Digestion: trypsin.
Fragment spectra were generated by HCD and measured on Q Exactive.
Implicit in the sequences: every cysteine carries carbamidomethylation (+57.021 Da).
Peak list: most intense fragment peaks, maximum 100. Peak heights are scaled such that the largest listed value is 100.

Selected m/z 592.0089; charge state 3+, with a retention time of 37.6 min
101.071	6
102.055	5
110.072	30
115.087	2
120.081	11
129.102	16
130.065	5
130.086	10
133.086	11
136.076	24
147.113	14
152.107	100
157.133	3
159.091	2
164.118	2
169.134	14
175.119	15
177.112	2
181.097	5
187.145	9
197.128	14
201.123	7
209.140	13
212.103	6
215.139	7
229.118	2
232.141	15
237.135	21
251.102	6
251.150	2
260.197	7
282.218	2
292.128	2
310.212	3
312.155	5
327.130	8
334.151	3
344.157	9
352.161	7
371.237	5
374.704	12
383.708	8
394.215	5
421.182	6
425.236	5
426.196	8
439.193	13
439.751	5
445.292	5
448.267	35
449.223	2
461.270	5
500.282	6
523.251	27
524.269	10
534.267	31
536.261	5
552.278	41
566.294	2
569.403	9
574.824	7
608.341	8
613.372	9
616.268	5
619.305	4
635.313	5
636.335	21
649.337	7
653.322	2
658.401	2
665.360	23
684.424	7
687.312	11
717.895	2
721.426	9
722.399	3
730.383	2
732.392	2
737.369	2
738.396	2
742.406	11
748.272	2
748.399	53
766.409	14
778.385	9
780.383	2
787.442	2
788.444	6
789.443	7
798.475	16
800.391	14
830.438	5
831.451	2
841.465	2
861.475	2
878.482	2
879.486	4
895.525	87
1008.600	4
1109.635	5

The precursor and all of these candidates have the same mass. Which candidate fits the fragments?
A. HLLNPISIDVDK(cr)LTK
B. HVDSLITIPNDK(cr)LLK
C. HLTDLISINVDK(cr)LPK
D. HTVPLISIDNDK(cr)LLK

B, that is, HVDSLITIPNDK(cr)LLK.

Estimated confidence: secure
Fragment assignments: 110.072: imm(H) | 129.102: y1-H2O | 130.086: y1-NH3 | 147.113: y1 | 187.145: y3^2+ | 197.128: internal IT-H2O | 201.123: internal SL | 209.140: a2 | 212.103: internal PN | 215.139: internal IT | 237.135: b2 | 260.197: y2 | 282.218: internal K(cr)L-CO | 310.212: internal K(cr)L | 312.155: internal DK(cr) | 327.130: internal PND | 334.151: b3-H2O | 352.161: b3 | 374.704: b7-H2O^2+ | 383.708: b7^2+ | 421.182: b4-H2O | 425.236: internal DK(cr)L | 426.196: internal NDK(cr) | 439.193: b4 | 439.751: y7-NH3^2+ | 448.267: y7^2+ | 523.251: internal PNDK(cr) | 534.267: b5-H2O | 552.278: b5 | 569.403: y4 | 636.335: internal PNDK(cr)L | 665.360: b6 | 684.424: y5 | 748.399: b7-H2O | 766.409: b7 | 798.475: y6 | 861.475: b8-H2O | 879.486: b8 | 895.525: y7 | 1008.600: y8